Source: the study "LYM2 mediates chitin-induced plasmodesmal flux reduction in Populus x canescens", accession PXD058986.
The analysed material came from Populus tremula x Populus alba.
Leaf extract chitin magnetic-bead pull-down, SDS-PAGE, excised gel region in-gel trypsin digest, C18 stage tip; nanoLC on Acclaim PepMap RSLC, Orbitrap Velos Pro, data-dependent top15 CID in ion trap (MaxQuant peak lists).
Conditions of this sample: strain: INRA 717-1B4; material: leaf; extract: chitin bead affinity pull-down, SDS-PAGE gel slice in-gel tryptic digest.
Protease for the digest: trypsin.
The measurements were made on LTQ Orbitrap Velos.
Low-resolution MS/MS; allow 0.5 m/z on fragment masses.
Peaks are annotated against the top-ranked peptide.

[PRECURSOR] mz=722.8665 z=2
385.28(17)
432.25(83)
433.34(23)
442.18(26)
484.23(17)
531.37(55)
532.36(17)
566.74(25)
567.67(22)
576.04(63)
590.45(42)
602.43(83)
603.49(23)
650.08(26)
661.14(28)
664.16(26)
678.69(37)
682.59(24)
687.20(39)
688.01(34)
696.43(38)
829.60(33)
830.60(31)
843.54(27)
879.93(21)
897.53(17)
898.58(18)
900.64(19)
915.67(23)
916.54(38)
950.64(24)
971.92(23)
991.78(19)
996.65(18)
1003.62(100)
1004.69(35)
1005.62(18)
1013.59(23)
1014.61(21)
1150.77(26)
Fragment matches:
432.25,y4
433.34,y4 isotope
442.18,b3
531.37,y5
532.36,y5 isotope
576.04,y11^2+
602.43,y6
603.49,y6 isotope
829.60,y8
843.54,b7
897.53,b8-17
898.58,y9-18
916.54,y9
996.65,b9-17
1003.62,y10
1004.69,y10 isotope
1013.59,b9
1150.77,y11
First choice: FFM[Oxidation]SSNLAVSGLR [very high]
Mods: oxidation on M3 | Elemental formula: C64H101N17O19S | Calculated monoisotopic mass: 1443.7180 Da | Share of listed intensity explained: 55% | Bond coverage: 7 of 12 | Stretches of unproven order: N6-L7, S10-R13